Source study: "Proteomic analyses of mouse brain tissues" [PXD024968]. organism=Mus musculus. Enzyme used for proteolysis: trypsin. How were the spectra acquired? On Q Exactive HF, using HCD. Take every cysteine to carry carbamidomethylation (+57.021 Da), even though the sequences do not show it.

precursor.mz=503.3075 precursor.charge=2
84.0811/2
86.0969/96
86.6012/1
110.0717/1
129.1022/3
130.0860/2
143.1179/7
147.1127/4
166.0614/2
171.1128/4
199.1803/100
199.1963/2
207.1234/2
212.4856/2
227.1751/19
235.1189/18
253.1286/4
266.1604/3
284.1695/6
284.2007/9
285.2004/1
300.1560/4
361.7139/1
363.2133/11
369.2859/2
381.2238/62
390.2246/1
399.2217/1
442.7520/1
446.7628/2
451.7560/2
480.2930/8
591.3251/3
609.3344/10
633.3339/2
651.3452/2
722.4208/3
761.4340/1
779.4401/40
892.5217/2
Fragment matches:
147.1127,y1 +K
284.1695,y2 +H
381.2238,y3 +P
480.2930,y4 +V
609.3344,y5 +E
722.4208,y6 +I
361.7139,y6²⁺
779.4401,y7 +G
390.2246,y7²⁺
892.5217,y8 +I
446.7628,y8²⁺
227.1751,b2 +LI
284.2007,b3 +G
129.1022,y1-H2O
130.0860,y1-NH3
266.1604,y2-H2O
363.2133,y3-H2O
591.3251,y5-H2O
761.4340,y7-H2O
199.1803,a2
143.1179,internal IG-CO
171.1128,internal IG
207.1234,internal PH-CO
235.1189,internal PH
300.1560,internal GIE
399.2217,internal GIEV
84.0811,immonium K-NH3
86.0969,immonium L/I
110.0717,immonium H
Possible identities:
- LIGIEVPHK (99%)
Mods: none
Molecular formula: C47H80N12O12
Precursor mass error: -1.4 ppm
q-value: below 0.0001